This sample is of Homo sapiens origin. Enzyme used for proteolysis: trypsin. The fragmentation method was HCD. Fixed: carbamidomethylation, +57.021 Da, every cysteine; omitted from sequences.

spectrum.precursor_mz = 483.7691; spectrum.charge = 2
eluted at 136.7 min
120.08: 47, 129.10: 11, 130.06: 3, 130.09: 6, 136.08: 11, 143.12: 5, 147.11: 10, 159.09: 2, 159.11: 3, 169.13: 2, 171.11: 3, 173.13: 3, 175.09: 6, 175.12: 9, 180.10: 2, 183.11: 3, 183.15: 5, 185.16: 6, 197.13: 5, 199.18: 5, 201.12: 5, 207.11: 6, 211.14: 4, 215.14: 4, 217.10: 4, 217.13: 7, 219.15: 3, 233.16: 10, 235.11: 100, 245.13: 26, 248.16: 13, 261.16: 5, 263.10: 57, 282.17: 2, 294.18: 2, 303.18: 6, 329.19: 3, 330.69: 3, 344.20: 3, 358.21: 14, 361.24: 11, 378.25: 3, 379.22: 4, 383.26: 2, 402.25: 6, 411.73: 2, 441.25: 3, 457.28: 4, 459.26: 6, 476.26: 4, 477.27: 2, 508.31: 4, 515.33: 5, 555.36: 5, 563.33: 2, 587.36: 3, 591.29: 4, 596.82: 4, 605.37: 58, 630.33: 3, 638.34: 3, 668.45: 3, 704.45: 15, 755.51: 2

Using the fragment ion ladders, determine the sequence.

From precursor m/z 483.7691 and charge 2+, the neutral mass comes to 965.524 Da.

y series, reading in from the C-terminus, initial value water plus a proton (19.018):
y1 147.11: +128.09 = K
y2 248.16: +101.05 = T
y3 361.24: +113.08 = L/I
y4 508.31: +147.07 = F
y5 605.37: +97.06 = P
The last y ion falls 361.16 short of MH+, which corresponds to an open gap

Combined: <gap 361.16>PFLTK. These steps give only the mass of each gap. Read L as L or I.

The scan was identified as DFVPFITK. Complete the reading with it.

DFV weighs 361.164, for the gap of 361.16.
Whole peptide: calculated 965.522 Da, measured 965.524.

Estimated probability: 0.99
Fragment matches: 120.08 is immonium F; 129.10 is y1-H2O; 130.09 is y1-NH3; 147.11 is y1; 169.13 is int. VP-CO; 197.13 is int. VP; 215.14 is int. IT; 217.13 is int. PF-CO; 233.16 is int. FI-CO; 235.11 is a2; 245.13 is int. PF; 248.16 is y2; 261.16 is int. FI; 263.10 is b2; 294.18 is y5-H2O++; 303.18 is y5++; 344.20 is int. FVP; 358.21 is int. PFI; 361.24 is y3; 457.28 is int. VPFI; 459.26 is int. PFIT; 508.31 is y4; 587.36 is y5-H2O; 605.37 is y5